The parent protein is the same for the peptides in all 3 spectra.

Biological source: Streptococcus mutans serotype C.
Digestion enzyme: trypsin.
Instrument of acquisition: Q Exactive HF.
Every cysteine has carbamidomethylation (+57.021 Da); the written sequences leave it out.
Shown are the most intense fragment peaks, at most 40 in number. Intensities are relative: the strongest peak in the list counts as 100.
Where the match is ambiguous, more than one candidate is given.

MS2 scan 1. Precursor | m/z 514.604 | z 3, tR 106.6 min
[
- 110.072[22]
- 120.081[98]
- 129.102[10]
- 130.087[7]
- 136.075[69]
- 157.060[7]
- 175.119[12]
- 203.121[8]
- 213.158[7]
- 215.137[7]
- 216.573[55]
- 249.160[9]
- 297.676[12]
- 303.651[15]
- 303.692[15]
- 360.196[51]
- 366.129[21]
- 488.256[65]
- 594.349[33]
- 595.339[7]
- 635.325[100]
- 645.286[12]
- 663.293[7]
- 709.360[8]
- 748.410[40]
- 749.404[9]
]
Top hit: SDYLTTLLFQANR (confident)
Peak assignments:
* 120.081 = imm. F
* 136.075 = imm. Y
* 175.119 = y1
* 215.137 = int. LT
* 360.196 = y3
* 366.129 = b3
* 488.256 = y4
* 635.325 = y5
* 663.293 = b6-H2O
* 748.410 = y6

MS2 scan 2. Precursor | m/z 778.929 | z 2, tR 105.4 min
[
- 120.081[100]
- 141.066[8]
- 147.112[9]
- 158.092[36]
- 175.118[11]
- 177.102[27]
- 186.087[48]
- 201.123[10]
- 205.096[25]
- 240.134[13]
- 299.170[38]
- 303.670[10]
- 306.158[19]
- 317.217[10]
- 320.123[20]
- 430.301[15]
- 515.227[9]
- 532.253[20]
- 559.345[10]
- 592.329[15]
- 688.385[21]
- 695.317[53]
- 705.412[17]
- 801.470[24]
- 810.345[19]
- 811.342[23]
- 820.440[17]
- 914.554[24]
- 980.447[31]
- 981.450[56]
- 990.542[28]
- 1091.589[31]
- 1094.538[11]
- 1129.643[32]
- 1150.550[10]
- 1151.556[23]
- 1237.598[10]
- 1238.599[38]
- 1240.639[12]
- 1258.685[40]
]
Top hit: NAIESQLIEELGIK (confident)
Peak assignments:
* 147.112 = y1
* 158.092 = a2
* 186.087 = b2
* 299.170 = b3
* 317.217 = y3
* 430.301 = y4
* 559.345 = y5
* 688.385 = y6
* 801.470 = y7
* 914.554 = y8
* 1129.643 = y10
* 1240.639 = b11
* 1258.685 = y11
Probably co-isolated: GFLSGLGIDYPEMR (2+, m/z 777.88): y1 175.118, b2 205.096, y2 306.158, y4 532.253, y5 695.317, y6 810.345, y8 980.447, y10 1150.550

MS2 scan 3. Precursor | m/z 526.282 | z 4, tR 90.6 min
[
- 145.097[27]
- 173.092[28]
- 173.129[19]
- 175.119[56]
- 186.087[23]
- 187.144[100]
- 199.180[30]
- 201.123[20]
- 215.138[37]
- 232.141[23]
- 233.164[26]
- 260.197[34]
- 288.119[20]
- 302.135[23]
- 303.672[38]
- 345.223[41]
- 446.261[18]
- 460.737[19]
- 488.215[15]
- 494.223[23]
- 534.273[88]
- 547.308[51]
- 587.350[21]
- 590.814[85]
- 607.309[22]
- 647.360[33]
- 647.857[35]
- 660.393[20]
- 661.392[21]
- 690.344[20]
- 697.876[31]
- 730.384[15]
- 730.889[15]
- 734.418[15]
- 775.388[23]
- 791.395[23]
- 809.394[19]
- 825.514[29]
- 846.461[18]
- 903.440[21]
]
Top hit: KSDYLTTLLFQANRFER (confident)
Peak assignments:
* 175.119 = y1
* 460.737 = y7²⁺
* 494.223 = b4
* 534.273 = y8²⁺
* 590.814 = y9²⁺
* 607.309 = b5
* 647.360 = y10²⁺
* 647.857 = y10²⁺ iso1
* 690.344 = b6-H2O
* 697.876 = y11²⁺
* 775.388 = y6-NH3
* 791.395 = b7-H2O
* 809.394 = b7
* 903.440 = y7-NH3
Probably co-isolated: TAEWIEGQITADLK (3+, m/z 525.61): b2 173.092, y2 260.197, b3 302.135, y4 446.261, b4 488.215, y5 547.308, y6 660.393

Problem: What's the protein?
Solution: Cell division protein DivIB (divIB, A0AAX1K0R0).

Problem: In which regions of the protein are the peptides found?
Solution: NAIESQLIEELGIK (138-151), KSDYLTTLLFQANRFER (152-168), SDYLTTLLFQANR (153-165).

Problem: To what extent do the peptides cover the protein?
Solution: The protein has 374 residues and they cover 31 of them (8%).